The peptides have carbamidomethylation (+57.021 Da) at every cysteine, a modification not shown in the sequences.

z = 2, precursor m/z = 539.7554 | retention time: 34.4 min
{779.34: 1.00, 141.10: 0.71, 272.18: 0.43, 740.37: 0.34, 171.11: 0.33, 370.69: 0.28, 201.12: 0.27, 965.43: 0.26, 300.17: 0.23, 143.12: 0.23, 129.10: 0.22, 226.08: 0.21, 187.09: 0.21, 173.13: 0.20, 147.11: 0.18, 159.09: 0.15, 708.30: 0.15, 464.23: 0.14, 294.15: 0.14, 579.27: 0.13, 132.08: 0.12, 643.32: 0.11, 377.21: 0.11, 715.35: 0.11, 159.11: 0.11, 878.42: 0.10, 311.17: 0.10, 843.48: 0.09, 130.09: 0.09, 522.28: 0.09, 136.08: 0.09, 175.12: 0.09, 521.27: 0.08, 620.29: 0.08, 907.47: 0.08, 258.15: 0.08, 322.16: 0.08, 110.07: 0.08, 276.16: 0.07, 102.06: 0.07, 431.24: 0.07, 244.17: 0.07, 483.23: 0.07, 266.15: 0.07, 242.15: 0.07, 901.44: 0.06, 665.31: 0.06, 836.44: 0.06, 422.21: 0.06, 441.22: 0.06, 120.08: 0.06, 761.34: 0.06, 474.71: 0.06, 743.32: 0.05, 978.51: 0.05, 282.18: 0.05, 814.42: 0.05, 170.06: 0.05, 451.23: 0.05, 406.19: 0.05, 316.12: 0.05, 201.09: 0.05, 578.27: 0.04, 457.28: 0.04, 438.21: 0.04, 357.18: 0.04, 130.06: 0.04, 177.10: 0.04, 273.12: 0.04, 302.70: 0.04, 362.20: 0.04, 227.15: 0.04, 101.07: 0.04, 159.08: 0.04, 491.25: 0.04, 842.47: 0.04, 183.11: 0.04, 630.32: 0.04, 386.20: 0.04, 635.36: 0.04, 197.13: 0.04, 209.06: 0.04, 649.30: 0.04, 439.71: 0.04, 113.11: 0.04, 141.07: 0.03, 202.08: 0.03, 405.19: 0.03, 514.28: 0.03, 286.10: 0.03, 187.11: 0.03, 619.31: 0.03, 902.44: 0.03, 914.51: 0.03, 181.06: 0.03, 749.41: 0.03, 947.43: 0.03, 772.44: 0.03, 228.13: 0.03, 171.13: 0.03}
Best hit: LWAEDSTEK, probability 99%
Modifications: none
Bonds covered: 8 of 8
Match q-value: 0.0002
Order taken from the database: none
Fragment assignments:
779.34 y7
272.18 a2
965.43 y8
300.17 b2
129.10 y1-18
147.11 y1
159.09 Imm-W
708.30 y6
464.23 y4
579.27 y5
377.21 y3
130.09 y1-17
258.15 y2-18
276.16 y2
102.06 Imm-E
761.34 y7-18
474.71 y8-17^2+
316.12 int AED
Likely co-fragmented peptide: LSVNSHFM[+15.9949]K (2+, m/z 539.77): b2 201.12, y2 294.15, y3 441.22, y4 578.27, y5 665.31, y7 878.42

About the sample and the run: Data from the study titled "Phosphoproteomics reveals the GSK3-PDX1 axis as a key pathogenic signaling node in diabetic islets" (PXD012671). The study covers Homo sapiens and Mus musculus. SDC lysis, single-step reduction/alkylation, tryptic digestion (iST); phosphopeptides enriched with TiO2 (EasyPhos); single-run LC-MS/MS without prefractionation on Q Exactive. Conditions of this sample: material: pancreatic islets. Digestion: trypsin. Precursors were fragmented using HCD; instrument: Q Exactive.